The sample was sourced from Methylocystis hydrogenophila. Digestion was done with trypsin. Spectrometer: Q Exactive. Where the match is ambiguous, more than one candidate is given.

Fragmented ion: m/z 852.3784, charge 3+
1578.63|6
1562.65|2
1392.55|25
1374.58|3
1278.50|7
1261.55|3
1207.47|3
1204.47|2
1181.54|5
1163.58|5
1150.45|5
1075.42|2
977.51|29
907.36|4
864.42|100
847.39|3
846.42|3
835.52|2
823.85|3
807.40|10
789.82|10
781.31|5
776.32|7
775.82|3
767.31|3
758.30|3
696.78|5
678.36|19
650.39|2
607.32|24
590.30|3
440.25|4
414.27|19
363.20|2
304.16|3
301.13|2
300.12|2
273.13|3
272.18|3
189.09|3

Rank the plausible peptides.
1. STEGYTHMGGEGANWIGEAPFSTR, 99%

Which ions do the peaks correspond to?
b2 189.09
internal-NW-28 273.13
b3-18 300.12
internal-NW 301.13
y5^2 304.16
y3 363.20
y5 607.32
y6 678.36
b14^2 696.78
b7-18 758.30
b7 776.32
b15-17^2 781.31
b15^2 789.82
y7 807.40
y8-18 846.42
y8-17 847.39
y8 864.42
b8 907.36
y9 977.51
b11 1150.45
y10 1163.58
b12 1207.47
b13 1278.50
b14 1392.55
b15 1578.63

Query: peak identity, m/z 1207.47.
m/z 1207.47 = b12; the first 12 residues (STEGYTHMGGEG), charge 1+.

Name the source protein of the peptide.
MFS transporter (LMG27198_06340, A0A9W6LQQ3, Methylocystis echinoides), residues 476 to 499 (shared; other genes: 2).

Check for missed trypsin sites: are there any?
No, none.

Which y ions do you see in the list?
y3, y5, y6, y7, y8, y9 and y10.